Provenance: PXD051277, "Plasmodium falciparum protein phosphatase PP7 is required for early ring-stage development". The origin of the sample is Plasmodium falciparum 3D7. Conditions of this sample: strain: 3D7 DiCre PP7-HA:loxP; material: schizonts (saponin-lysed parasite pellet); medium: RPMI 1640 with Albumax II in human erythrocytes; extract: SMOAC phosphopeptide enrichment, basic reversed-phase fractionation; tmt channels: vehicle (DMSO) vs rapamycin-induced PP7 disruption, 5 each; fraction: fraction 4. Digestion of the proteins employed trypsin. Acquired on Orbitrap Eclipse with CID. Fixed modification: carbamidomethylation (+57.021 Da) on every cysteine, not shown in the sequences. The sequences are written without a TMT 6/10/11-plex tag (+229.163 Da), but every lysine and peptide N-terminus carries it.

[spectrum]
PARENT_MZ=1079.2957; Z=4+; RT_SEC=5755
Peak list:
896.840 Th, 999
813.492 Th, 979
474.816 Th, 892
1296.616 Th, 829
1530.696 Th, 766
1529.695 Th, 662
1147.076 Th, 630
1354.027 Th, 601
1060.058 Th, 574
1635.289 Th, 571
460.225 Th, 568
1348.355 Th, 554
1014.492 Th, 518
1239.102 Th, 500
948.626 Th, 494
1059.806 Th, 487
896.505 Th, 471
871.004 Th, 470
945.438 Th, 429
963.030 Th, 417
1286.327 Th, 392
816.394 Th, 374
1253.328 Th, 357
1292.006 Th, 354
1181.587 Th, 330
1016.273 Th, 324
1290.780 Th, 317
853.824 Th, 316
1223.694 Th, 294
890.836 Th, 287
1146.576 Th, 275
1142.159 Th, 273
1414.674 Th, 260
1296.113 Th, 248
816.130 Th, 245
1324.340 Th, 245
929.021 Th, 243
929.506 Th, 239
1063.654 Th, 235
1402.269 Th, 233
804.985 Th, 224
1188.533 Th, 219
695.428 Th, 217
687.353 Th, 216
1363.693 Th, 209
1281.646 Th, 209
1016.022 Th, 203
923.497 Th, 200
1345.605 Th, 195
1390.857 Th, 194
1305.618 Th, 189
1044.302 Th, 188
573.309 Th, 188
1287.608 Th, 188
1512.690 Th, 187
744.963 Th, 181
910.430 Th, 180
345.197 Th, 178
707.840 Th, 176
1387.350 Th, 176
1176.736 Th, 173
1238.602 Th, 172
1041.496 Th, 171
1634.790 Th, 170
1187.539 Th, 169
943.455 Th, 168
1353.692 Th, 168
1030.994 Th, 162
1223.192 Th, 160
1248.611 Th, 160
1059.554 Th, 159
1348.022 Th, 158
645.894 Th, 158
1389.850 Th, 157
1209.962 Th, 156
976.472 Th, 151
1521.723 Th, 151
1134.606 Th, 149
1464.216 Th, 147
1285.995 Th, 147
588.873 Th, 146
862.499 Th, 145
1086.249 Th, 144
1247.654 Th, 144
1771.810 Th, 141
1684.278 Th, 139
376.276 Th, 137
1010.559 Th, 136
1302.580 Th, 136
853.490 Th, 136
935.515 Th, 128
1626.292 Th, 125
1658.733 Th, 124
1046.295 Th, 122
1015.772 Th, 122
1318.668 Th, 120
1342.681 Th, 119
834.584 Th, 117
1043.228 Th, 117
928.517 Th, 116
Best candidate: DDINEEQNNIDEIYKS[Phospho]DDHVVNLDNTKK
Est. probability: 99%
Elemental formula: C170[13C]16H298N43[15N]4O67P | Calculated monoisotopic mass: 4313.1512 Da | Mass error: +0.6 ppm | Explained intensity: 46% | Bond coverage: 23 of 27 | Stretches of unproven order: Q7-N8, N9-I10, Y14-K15, T26-K27
Ion assignments: 376.276 y1, 834.584 y3, 948.626 y4, 474.816 y4²⁺, 1063.654 y5, 1176.736 y6, 588.873 y6²⁺, 1290.780 y7, 645.894 y7²⁺, 1389.850 y8, 695.428 y8²⁺, 744.963 y9²⁺, 813.492 y10²⁺, 871.004 y11²⁺, 928.517 y12²⁺, 345.197 b1, 460.225 b2, 573.309 b3, 687.353 b4, 816.394 b5, 945.438 b6, 1187.539 b8, 1414.674 b10, 1529.695 b11, 1658.733 b12, 1771.810 b13, 1146.576 b15²⁺, 1512.690 b21²⁺, 804.985 y10-NH3²⁺, 862.499 y11-NH3²⁺, 963.030 y13-H3PO4²⁺, 1223.192 y15-H3PO4²⁺, 1238.602 b17-H3PO4²⁺, 1296.113 b18-H3PO4²⁺, 1634.790 b24-H3PO4²⁺, 929.021 y12²⁺ M+1, 1147.076 b15²⁺ M+1, 1188.533 b8 M+1, 1223.694 y15-H3PO4²⁺ M+1, 1390.857 y8 M+1, 1530.696 b11 M+1, 1635.289 b24-H3PO4²⁺ M+1